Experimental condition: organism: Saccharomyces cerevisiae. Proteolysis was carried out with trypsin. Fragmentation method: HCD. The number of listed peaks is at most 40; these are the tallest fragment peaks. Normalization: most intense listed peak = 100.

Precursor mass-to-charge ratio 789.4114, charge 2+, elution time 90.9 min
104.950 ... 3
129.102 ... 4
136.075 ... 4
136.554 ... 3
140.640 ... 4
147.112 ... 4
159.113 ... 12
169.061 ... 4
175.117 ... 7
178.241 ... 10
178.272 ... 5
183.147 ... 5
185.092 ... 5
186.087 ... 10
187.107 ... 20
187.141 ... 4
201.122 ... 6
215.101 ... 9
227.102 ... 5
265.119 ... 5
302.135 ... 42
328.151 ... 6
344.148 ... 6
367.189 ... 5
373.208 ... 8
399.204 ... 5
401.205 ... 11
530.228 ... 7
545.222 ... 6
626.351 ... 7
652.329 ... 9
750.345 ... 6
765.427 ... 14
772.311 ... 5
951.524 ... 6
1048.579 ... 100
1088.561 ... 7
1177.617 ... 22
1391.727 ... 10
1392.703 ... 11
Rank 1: SVDVEPSVLYSNLR, 99%
PTMs: none
Formula: C69H112N18O24
Monoisotopic mass: 1576.8097 Da
Cleavages seen: 8 of 13
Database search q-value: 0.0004
Neutral mass: 1576.808 Da
Order not fixed by the main ion series: S1-V2, S7-V8, Y10-L13
Peak identities: 175.117 = y1; 652.329 = y5; 765.427 = y6; 951.524 = y8; 1048.579 = y9; 1177.617 = y10; 1391.727 = y12; 187.107 = b2; 302.135 = b3; 401.205 = b4; 159.113 = a2; 373.208 = a4; 185.092 = internal-PS; 215.101 = internal-VD; 227.102 = internal-EP; 136.075 = imm(Y)